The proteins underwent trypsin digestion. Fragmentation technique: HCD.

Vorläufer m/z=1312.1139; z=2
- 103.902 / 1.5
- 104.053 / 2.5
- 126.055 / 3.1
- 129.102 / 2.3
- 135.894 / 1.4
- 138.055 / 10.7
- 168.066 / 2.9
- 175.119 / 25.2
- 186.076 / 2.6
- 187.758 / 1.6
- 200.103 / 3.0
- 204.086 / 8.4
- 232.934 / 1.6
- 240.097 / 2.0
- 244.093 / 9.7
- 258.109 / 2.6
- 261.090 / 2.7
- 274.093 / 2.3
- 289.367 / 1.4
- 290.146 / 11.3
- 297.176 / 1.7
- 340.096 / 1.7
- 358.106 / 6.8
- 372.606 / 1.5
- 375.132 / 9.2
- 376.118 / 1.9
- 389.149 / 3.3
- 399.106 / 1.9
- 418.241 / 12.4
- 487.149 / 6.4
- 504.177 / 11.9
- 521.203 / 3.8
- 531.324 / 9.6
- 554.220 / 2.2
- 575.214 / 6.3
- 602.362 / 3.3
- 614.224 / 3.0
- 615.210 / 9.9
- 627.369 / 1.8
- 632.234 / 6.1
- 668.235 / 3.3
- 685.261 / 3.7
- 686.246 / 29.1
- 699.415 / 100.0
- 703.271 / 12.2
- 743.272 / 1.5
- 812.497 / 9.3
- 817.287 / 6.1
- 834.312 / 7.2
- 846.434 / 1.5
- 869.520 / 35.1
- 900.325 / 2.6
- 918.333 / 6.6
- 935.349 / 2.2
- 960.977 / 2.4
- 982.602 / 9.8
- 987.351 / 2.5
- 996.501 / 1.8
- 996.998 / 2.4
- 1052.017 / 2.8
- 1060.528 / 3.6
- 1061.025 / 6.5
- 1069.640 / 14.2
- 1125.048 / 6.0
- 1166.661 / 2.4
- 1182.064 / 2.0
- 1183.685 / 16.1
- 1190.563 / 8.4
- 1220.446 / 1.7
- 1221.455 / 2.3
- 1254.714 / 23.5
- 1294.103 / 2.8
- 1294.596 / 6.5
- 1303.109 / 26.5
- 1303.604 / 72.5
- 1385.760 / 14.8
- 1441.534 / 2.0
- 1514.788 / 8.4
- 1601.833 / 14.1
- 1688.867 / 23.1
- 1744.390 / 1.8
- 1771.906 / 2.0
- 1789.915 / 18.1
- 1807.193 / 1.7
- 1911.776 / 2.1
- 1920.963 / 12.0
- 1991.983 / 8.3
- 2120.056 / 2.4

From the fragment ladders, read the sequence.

The precursor, m/z 1312.1139 with charge state 2+, has neutral mass 2622.213 Da.

y-ion series, C-terminus onward, starting at 19.018 (water plus a proton):
y1 175.119: +156.101 = R
y2 290.146: +115.027 = D
y3 418.241: +128.095 = K
y4 531.324: +113.083 = L/I
y5 602.362: +71.038 = A
y6 699.415: +97.053 = P
y7 812.497: +113.082 = L/I
y8 869.520: +57.023 = G
y9 982.602: +113.082 = L/I
y10 1069.640: +87.038 = S
y11 1183.685: +114.045 = N
y12 1254.714: +71.029 = A
y13 1385.760: +131.046 = M
y14 1514.788: +129.028 = E
y15 1601.833: +87.045 = S
y16 1688.867: +87.034 = S
y17 1789.915: +101.048 = T
y18 1920.963: +131.048 = M
y19 1991.983: +71.020 = A
y20 2120.056: +128.073 = Q
Step from the final y ion to the whole peptide (MH+): 503.16 = an unresolved gap

Reading the b ions from the N-terminus, with a proton (1.007) as the start:
b2 244.093: +243.086 = possibly D + Q, or E + N, or G + W (order not shown)
b3 375.132: +131.039 = M
b4 504.177: +129.045 = E
b5 632.234: +128.057 = Q
b6 703.271: +71.037 = A
b7 834.312: +131.041 = M
b8 935.349: +101.037 = T

So far the sequence reads [243.086]MEQAMTSSEMANSLGLPALKDR, with masses in place of the unread parts. Each L may be isoleucine.

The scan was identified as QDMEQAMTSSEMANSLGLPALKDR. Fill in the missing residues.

243.086 = QD (calculated 243.086)
Its calculated mass is 2622.209 Da, and the precursor gives 2622.213.

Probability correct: 99%
Fragment assignments:
- 104.053: M immonium
- 175.119: y1
- 200.103: internal-QA
- 240.097: internal-EQ-H2O
- 244.093: b2
- 258.109: internal-EQ
- 261.090: internal-ME
- 290.146: y2
- 358.106: b3-NH3
- 375.132: b3
- 376.118: internal-DME
- 389.149: internal-MEQ
- 418.241: y3
- 487.149: b4-NH3
- 504.177: b4
- 531.324: y4
- 602.362: y5
- 614.224: b5-H2O
- 615.210: b5-NH3
- 632.234: b5
- 685.261: b6-H2O
- 686.246: b6-NH3
- 699.415: y6
- 703.271: b6
- 812.497: y7
- 817.287: b7-NH3
- 834.312: b7
- 869.520: y8
- 918.333: b8-NH3
- 935.349: b8
- 960.977: y18++
- 982.602: y9
- 996.501: y19++
- 996.998: y19++ iso1
- 1052.017: y20-NH3++
- 1060.528: y20++
- 1061.025: y20++ iso1
- 1069.640: y10
- 1125.048: y21++
- 1166.661: y11-NH3
- 1182.064: y22-NH3++
- 1183.685: y11
- 1190.563: y22++
- 1220.446: b11-H2O
- 1221.455: b11-NH3
- 1254.714: y12
- 1303.109: prec-H2O++
- 1303.604: prec-NH3++
- 1385.760: y13
- 1514.788: y14
- 1601.833: y15
- 1688.867: y16
- 1771.906: y17-H2O
- 1789.915: y17
- 1920.963: y18
- 1991.983: y19
- 2120.056: y20